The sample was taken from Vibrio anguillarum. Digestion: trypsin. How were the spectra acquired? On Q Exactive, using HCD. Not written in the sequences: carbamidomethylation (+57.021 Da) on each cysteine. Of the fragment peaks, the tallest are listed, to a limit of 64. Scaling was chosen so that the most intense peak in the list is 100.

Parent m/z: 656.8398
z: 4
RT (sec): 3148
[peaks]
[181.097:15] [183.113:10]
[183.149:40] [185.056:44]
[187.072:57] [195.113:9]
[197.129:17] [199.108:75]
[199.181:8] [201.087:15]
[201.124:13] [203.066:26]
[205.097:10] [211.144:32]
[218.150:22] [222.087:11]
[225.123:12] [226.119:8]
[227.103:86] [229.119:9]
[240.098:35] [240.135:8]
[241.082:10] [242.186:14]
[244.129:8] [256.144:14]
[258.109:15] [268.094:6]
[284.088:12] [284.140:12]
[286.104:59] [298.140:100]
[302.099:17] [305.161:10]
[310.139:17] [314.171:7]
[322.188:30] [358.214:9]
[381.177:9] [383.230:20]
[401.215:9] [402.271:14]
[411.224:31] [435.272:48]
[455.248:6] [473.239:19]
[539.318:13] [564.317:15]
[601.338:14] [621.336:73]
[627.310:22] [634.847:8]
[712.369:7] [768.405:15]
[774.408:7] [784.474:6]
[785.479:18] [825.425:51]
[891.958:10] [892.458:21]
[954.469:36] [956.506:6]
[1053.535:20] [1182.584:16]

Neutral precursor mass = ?
The calculation (m/z − 1.00728) × 4 returns 2623.330 Da.

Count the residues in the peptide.
23 residues.

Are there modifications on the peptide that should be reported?
No modifications to list.

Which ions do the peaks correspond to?
185.056 -> b(2)-18 | 203.066 -> b(2) | 286.104 -> b(3)-18 | 298.140 -> int(PEA) | 305.161 -> y(2)-17 | 314.171 -> int(EAL) | 322.188 -> y(2) | 358.214 -> int(PLF) | 411.224 -> int(PEAL) | 435.272 -> y(3) | 473.239 -> int(PLFD) | 539.318 -> int(PEALK) | 564.317 -> y(4) | 601.338 -> int(PLFDK) | 621.336 -> y(5) | 768.405 -> y(6) | 774.408 -> y(20)^3 | 825.425 -> y(7) | 891.958 -> y(15)^2 | 892.458 -> y(15)^2 M+1 | 954.469 -> y(8) | 1053.535 -> y(9) | 1182.584 -> y(10)

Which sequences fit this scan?
DSTPEALKPLFDKEVEGFGELFR (prob. 99%)

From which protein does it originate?
Molybdenum cofactor biosynthesis protein B (moaB, A0A191W2R4), residues 85 to 107.

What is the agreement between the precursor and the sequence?
That is an error of +5.0 ppm, since the calculated m/z is 656.8365.